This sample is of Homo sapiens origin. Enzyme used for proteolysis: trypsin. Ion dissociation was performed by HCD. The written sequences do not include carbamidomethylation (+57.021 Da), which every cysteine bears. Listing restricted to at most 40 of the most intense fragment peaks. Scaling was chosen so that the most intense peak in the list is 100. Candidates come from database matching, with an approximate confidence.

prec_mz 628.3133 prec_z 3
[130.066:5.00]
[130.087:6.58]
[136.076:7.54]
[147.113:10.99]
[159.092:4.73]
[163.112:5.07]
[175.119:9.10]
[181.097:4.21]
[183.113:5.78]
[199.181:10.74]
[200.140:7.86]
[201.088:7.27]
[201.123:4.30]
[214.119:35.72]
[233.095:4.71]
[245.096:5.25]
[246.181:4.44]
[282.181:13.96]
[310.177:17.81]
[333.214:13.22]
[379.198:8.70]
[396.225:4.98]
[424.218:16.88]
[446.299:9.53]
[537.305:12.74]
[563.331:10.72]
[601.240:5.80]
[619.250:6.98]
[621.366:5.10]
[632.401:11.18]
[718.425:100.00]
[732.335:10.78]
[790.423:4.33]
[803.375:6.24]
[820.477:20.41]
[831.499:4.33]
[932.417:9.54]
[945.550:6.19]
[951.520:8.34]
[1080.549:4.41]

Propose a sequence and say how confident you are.
1. M(ox)PTSWLAEMTSSVISVK: confident

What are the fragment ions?
mz,ion
130.087,y1-NH3
147.113,y1
159.092,W immonium
181.097,b2-CH4SO
245.096,b2
246.181,y2
333.214,y3
446.299,y4
601.240,b5-H2O
619.250,b5
632.401,y6
732.335,b6
803.375,b7
820.477,y8
932.417,b8
951.520,y9
1080.549,y10

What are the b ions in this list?
b2, b5, b6, b7 and b8.

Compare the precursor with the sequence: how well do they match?
Theory gives m/z 628.3145; the error is then -1.9 ppm.

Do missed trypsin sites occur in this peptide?
No missed sites.

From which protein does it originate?
Coxsackievirus and adenovirus receptor (CXADR, P78310), residues 184 to 200.